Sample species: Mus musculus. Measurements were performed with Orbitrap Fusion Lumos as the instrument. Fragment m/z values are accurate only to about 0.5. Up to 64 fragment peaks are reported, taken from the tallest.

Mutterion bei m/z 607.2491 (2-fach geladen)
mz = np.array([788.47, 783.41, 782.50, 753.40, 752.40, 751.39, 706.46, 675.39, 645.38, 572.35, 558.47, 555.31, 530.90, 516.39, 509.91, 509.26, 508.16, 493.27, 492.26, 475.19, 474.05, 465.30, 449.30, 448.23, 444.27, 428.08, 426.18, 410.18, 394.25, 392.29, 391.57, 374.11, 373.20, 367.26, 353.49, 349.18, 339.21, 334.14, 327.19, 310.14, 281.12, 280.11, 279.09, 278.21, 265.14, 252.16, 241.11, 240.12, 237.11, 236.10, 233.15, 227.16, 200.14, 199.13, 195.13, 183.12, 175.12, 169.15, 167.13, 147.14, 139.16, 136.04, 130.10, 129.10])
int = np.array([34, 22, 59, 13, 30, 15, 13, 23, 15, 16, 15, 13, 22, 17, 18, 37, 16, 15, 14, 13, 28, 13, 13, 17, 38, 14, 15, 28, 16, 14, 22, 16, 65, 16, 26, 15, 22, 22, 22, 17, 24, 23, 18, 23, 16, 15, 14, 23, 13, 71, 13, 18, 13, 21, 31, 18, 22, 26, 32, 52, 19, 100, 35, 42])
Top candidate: S(ph)PS(ph)PLQAPEK (0.99)
Elemental formula: C46H78N12O22P2
Calculated mass: 1212.4829 Da
Mass error: +0.6 ppm
Matched intensity: 26%
Bond coverage: 6 of 9
Measured neutral mass: 1212.484 Da
Order taken from the database: S1-P2, P4-L5, P8-E9
Ions assigned: 373.20 y(3), 782.50 y(7), 147.14 y(1), 129.10 y(1)-18, 444.27 y(4), 167.13 b(2)-98, 783.41 y(7) M+1, 334.14 b(3)-98, 572.35 y(5), 374.11 y(3) M+1, 265.14 b(2), 558.47 p-98(2+)